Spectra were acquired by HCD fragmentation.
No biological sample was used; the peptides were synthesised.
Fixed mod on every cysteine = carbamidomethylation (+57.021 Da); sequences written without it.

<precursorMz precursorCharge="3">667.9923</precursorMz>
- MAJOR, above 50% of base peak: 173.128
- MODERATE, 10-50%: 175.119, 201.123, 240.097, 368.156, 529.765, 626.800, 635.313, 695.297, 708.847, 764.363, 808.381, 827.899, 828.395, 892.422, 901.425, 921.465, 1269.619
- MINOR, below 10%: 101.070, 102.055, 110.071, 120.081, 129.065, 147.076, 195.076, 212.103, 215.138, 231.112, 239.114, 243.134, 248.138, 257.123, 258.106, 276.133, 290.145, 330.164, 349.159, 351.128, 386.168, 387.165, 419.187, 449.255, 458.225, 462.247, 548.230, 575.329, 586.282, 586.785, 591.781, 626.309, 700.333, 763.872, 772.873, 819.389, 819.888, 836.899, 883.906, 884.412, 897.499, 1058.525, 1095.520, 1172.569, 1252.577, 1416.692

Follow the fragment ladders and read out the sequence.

Charge 3+ and m/z 667.9923 put the neutral mass of the precursor at 2000.955 Da.

y ladder from the C-terminus, baseline water + proton = 19.018:
y1 175.119: +156.101 = R
y2 290.145: +115.026 = D
y3 419.187: +129.042 = E
y4 548.230: +129.043 = E
y5 695.297: +147.067 = F
y6 808.381: +113.084 = L/I
y7 921.465: +113.084 = L/I
y8 1058.525: +137.060 = H
y9 1172.569: +114.044 = N
y10 1269.619: +97.050 = P
y11 1416.692: +147.073 = F
Last y ion to MH+: 585.27 = a stretch that the mass alone does not identify

b ladder as read from the N-terminus, with a proton (1.007) as the base:
b2 201.123: +200.116 = a gap that fits L/I + S, or T + V (order open)
b3 330.164: +129.041 = E
b4 458.225: +128.061 = Q
b5 586.282: +128.057 = Q

These singly charged ions give only part of the sequence: {200.116}EQQFPNHLLFEEDR. Mass does not tell L from I, so L stands for either.

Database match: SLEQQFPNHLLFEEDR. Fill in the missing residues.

200.116: SL, 200.116 by calculation
Its calculated mass is 2000.959 Da, and the precursor gives 2000.955.

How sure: 0.99
Ion assignments:
- 101.070: imm(Q)
- 102.055: imm(E)
- 110.071: imm(H)
- 120.081: imm(F)
- 173.128: a2
- 175.119: y1
- 201.123: b2
- 212.103: int(PN)
- 215.138: int(LE-CO)
- 240.097: int(EQ-H2O)
- 243.134: int(LE)
- 248.138: int(QF-CO)
- 257.123: int(QQ)
- 258.106: int(EQ)
- 276.133: int(QF)
- 290.145: y2
- 330.164: b3
- 349.159: int(PNH)
- 368.156: int(EQQ-H2O)
- 386.168: int(EQQ)
- 419.187: y3
- 458.225: b4
- 462.247: int(PNHL)
- 529.765: y8^2
- 548.230: y4
- 575.329: int(PNHLL)
- 586.282: b5
- 586.785: y9^2
- 626.309: y10-H2O^2
- 626.800: y10-NH3^2
- 635.313: y10^2
- 695.297: y5
- 700.333: y11-NH3^2
- 708.847: y11^2
- 763.872: y12-H2O^2
- 764.363: y12-NH3^2
- 772.873: y12^2
- 808.381: y6
- 827.899: y13-H2O^2
- 828.395: y13-NH3^2
- 836.899: y13^2
- 892.422: y14-H2O^2
- 901.425: y14^2
- 921.465: y7
- 1058.525: y8
- 1172.569: y9
- 1269.619: y10
- 1416.692: y11